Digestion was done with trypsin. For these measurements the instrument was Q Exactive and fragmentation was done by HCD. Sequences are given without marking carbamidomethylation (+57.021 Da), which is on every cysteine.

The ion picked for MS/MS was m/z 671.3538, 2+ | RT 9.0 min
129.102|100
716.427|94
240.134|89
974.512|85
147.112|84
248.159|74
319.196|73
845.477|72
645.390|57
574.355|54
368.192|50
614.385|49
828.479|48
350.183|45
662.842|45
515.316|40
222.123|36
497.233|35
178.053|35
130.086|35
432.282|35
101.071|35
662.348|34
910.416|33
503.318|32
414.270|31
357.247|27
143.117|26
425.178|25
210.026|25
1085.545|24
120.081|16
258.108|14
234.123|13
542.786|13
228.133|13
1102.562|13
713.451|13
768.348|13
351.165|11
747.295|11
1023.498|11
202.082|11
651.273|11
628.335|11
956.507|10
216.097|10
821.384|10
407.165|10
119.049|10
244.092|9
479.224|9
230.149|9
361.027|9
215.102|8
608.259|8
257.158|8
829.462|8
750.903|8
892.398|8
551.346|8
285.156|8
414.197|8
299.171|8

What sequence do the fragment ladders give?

Taking the precursor at m/z 671.3538 with its charge of 2+, we get a neutral mass of 1340.693 Da.

From the C-terminus, the y series, with water plus one proton (19.018) as its origin:
y1 147.112: +128.094 = K
y2 248.159: +101.047 = T
y3 319.196: +71.037 = A
y4 432.282: +113.086 = L/I
y5 503.318: +71.036 = A
y6 574.355: +71.037 = A
y7 645.390: +71.035 = A
y8 716.427: +71.037 = A
y9 845.477: +129.050 = E
y10 974.512: +129.035 = E
y11 1102.562: +128.050 = Q
From the last y ion to the intact peptide (MH+): 239.14 = an unresolved gap

b series, N-terminal end first, starting from the mass of a proton (1.007):
b(n) 240.134: +239.127 = an unresolved gap
b(n) 368.192: +128.058 = Q
b(n) 497.233: +129.041 = E
b(n) 768.348: +271.115 = a gap, perhaps D + R
b(n) 910.416: +142.068 = possibly A + A
b(n) 1023.498: +113.082 = L/I
Last b -> MH+ - H2O (whole peptide): 300.19 = an unresolved gap

Partial sequence: [239.127]QEEAAAALATK. L stands for leucine or isoleucine, which have the same mass.

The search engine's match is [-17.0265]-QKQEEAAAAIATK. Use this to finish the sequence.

239.127 Da is [-17.0265]-QK, whose residues add up to 239.127.
Whole peptide: calculated 1340.694 Da, measured 1340.693.

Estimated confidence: confident, 99%
Labelled peaks:
y1	147.11
y2	248.16
y3	319.20
y4	432.28
y5	503.32
y6	574.36
y7	645.39
y8	716.43
y9	845.48
y10	974.51
y11	1102.56
b2	240.13
b3	368.19
b4	497.23
b7	768.35
b9	910.42
b10	1023.50
y1-H2O	129.10
y1-NH3	130.09
y2-H2O	230.15
y4-H2O	414.27
y10-H2O	956.51
y11-NH3	1085.55
y11-H2O^2	542.79
b2-H2O	222.12
b3-H2O	350.18
b3-NH3	351.17
b4-H2O	479.22
b5-H2O	608.26
b8-H2O	821.38
p-H2O^2	662.35
p-NH3^2	662.84
int(KQ)	257.16
int(QE)	258.11
int(AAAA)	285.16
Imm-Q	101.07
Likely also present: QGHTPENSDSQDVVTGPIK (3+), giving y3 357.25, y5 515.32, y6 614.39, y7 713.45, y8 828.48